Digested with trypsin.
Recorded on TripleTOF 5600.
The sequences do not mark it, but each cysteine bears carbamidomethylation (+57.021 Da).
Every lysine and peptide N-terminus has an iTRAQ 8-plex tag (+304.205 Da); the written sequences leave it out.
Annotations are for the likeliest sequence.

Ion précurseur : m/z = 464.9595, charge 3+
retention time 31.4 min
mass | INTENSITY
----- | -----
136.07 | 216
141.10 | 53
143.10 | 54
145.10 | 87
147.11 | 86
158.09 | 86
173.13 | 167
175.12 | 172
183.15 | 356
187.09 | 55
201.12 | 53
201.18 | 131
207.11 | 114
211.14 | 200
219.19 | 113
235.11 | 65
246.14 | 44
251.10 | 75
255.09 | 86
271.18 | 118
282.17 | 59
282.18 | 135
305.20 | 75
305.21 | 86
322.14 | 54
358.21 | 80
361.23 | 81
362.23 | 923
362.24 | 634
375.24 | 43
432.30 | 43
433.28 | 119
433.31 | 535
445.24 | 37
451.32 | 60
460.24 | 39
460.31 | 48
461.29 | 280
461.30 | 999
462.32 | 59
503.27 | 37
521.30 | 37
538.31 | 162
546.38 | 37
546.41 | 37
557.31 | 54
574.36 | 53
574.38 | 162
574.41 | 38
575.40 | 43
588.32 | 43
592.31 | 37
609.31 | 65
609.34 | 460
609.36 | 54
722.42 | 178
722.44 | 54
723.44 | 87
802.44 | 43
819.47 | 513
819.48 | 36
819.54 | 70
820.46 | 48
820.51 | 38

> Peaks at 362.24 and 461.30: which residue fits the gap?
The distance between the peaks is 99.06, which fits the residue mass of valine (V), 99.07.

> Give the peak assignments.
ion	m/z
Y immonium	136.07
y1-NH3	158.09
y1	175.12
internal-IP-CO	183.15
internal-SI	201.12
internal-AY-CO	207.11
internal-IP	211.14
internal-AY	235.11
internal-YS	251.10
y2-NH3	271.18
internal-PLA	282.18
y3-NH3	358.21
b1	362.24
y3	375.24
a2	433.31
internal-PLAY	445.24
b2	461.30
y4	538.31
b3	574.38
y5-NH3	592.31
y5	609.34
y6	722.42
y7-NH3	802.44
y7	819.47

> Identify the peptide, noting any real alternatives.
GVIPLAYSIR (prob. 99%)

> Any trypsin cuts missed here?
Count: 0.

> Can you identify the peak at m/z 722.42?
Peak at m/z 722.42, assigned y6: the last 6 residues (LAYSIR), charge 1+.

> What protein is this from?
30S ribosomal protein S6 alpha (Ahy_A03g013275, A0A445DV31), residues 130 to 139; the same sequence is also encoded elsewhere (other genes: 1).